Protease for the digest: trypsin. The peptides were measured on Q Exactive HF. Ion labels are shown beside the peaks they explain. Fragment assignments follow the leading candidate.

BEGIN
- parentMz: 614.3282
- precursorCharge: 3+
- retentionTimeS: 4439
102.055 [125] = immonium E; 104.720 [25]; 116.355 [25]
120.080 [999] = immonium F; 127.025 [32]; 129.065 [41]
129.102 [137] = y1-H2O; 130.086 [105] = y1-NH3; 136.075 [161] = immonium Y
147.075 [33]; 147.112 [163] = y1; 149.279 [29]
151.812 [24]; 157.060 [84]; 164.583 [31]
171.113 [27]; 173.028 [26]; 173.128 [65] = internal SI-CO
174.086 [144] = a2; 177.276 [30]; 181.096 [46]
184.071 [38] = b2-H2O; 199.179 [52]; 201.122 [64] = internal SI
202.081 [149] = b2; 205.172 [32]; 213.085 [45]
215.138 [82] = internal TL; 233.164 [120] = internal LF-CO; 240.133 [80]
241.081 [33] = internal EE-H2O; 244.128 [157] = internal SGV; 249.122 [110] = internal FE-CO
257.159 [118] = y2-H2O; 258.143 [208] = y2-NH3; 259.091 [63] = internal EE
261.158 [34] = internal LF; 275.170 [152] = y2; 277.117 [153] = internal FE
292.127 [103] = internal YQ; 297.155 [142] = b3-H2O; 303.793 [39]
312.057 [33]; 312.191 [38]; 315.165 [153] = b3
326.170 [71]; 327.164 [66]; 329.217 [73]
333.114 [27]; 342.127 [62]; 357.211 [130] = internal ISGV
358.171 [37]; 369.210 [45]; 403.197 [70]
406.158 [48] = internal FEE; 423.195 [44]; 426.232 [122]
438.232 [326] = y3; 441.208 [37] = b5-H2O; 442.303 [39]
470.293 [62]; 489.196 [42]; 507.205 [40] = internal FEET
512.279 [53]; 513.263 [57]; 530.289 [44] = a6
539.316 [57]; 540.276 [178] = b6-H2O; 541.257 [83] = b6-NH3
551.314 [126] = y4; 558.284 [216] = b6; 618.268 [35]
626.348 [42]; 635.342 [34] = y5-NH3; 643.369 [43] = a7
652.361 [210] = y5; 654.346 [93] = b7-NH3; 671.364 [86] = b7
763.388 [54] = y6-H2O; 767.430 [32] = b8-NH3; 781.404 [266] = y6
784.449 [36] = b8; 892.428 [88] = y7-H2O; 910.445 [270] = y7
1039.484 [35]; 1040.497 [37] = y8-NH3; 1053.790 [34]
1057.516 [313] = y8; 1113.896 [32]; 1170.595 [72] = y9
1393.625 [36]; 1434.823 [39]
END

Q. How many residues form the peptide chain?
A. 16 residues in total.

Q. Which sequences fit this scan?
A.
1. NSISGVILFEETLYQK (confidence 99%)